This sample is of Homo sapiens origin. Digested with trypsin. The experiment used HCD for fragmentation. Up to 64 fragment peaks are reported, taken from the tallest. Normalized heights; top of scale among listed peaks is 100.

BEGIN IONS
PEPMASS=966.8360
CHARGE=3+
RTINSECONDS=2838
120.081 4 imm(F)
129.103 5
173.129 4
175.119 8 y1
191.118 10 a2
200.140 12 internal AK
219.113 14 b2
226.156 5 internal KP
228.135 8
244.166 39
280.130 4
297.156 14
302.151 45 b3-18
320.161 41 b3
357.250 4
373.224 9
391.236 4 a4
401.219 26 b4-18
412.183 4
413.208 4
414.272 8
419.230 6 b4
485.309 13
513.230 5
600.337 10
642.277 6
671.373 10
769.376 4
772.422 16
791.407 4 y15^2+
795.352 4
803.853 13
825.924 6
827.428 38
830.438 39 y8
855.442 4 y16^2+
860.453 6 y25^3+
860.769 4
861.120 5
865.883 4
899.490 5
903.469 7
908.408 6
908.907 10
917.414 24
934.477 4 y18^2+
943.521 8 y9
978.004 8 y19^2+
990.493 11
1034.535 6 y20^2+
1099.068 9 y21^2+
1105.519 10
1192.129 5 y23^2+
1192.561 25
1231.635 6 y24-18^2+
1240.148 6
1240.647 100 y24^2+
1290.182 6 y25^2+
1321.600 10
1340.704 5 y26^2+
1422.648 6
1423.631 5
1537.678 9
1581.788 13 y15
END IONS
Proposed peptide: AFTVPSVELSSAKPSQ[Deamidated]TSHLPTSLAADR (confidence 90%)
PTMs: deamidation on Q16; Elemental formula: C126H204N34O44; Error: +3.1 ppm; Matched intensity: 52%; Bonds covered: 13 of 27; Species: Homo sapiens